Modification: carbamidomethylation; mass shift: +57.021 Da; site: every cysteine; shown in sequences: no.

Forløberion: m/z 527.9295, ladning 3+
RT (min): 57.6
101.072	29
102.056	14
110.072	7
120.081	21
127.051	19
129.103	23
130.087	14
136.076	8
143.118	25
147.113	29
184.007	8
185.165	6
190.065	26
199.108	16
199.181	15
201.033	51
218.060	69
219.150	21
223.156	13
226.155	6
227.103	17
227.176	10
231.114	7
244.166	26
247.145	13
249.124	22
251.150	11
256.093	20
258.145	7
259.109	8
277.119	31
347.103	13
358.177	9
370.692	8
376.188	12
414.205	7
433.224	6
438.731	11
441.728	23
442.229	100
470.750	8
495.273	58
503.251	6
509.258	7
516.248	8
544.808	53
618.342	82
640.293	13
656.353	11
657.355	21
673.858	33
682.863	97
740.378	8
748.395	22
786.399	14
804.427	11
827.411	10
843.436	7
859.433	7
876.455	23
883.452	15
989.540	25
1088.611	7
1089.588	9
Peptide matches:
#1 GCEFVLQSRQTEK | very high
Calculated mass: 1580.7617 Da
Error: +3.1 ppm
Matched intensity: 58%
Backbone bonds with an ion: 7 of 12
From protein: Calcium-activated chloride channel regulator 1 (CLCA1, A8K7I4)
Location: 222-234
Taxon: Homo sapiens
Precursor neutral mass: 1580.767 Da
Order not shown by the fragments: G1-C2, S8-E12
Assignments:
101.07	Imm-Q
102.06	Imm-E
120.08	Imm-F
129.10	y1-H2O
130.09	y1-NH3
147.11	y1
190.07	a2
218.06	b2
219.15	internal-FV-CO
247.15	internal-FV
249.12	internal-EF-CO
258.15	y2-H2O
259.11	internal-EF-H2O
277.12	internal-EF
347.10	b3
358.18	internal-EFV-H2O
376.19	internal-EFV
438.73	y7^2
495.27	y8^2
544.81	y9^2
618.34	y10^2
673.86	y11-H2O^2
682.86	y11^2
748.40	y6
859.43	y7-NH3
876.46	y7
989.54	y8
1088.61	y9

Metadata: Sample species: Homo sapiens. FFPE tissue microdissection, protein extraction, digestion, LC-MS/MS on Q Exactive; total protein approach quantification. Conditions of this sample: material: colorectal tissue, microdissected cells (FFPE); clinical group: adenoma. The proteins were cleaved with trypsin. How were the ions fragmented? By HCD.